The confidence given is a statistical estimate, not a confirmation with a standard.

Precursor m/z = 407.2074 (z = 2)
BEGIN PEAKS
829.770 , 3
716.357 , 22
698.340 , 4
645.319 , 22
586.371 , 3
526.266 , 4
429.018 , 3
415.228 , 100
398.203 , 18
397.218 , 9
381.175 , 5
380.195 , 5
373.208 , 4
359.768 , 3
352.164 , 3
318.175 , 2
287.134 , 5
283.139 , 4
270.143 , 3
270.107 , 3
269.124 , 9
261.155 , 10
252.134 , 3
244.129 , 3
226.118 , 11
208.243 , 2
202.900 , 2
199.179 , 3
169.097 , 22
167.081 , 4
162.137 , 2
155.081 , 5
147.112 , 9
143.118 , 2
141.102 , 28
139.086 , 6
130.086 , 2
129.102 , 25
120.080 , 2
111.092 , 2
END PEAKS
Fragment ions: 147.112 (y1), 261.155 (y2), 318.175 (y3), 415.228 (y4), 645.319 (y6), 716.357 (y7), 169.097 (b2), 270.143 (b3), 129.102 (y1-H2O), 130.086 (y1-NH3), 244.129 (y2-NH3), 397.218 (y4-H2O), 526.266 (y5-H2O), 698.340 (y7-H2O), 252.134 (b3-H2O), 381.175 (b4-H2O), 141.102 (a2), 398.203 (p-H2O^2), 155.081 (int(PG)), 269.124 (int(PGN))
Top candidate: PATEPGNK
ID confidence: confident, 99%
Theoretical neutral mass: 812.4028 Da; Mass error: -3.2 ppm; Share of listed intensity explained: 81%; Backbone bonds with an ion: 7 of 7; Protein's organism: Homo sapiens

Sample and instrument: Species of origin: Homo sapiens. Method used for fragmentation: HCD.